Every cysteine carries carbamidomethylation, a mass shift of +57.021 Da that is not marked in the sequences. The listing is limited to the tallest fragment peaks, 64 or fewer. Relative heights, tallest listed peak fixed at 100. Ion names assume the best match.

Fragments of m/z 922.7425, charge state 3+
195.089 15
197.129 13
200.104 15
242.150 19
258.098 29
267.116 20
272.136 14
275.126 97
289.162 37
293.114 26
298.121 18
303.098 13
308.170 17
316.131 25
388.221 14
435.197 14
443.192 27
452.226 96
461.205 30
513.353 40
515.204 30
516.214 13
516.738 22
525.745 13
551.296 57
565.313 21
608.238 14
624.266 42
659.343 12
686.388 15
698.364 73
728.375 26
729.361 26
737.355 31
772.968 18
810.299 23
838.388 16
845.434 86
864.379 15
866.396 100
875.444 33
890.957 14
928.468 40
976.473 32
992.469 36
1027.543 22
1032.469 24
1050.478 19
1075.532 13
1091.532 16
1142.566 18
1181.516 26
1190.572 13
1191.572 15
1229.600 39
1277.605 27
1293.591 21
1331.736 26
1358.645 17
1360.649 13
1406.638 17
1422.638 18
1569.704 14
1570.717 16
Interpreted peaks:
y2+	289.162
y3+	452.226
y4+	551.296
y5+	698.364
y6+	845.434
y7+	976.473
y8+	1075.532
y9+	1190.572
y10+	1277.605
y11+	1406.638
y12+	1569.704
b2+	275.126
b3+	461.205
b4+	624.266
b5+	737.355
b6+	866.396
b8+	1050.478
b8++	525.745
y2-NH3+	272.136
y3-NH3+	435.197
b3-H2O+	443.192
b8-H2O+	1032.469
b8-H2O++	516.738
YE internal	293.114
y9+ isotope	1191.572
y12+ isotope	1570.717
Possible identities:
* HHWYLEPSM(ox)YESDVMFFVYNR (prob. 0.60)
* HHWYLEPSMYESDVM(ox)FFVYNR (prob. 0.40)
Neutral mass: 2765.206 Da

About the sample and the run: In terms of species, the sample is from Bombyx mori. Recorded for this sample: material: whole animal; time: egg, freshly laid (white); stage: egg. The peptides result from digestion with trypsin. Acquisition details: instrument Orbitrap Exploris 480, fragmentation HCD.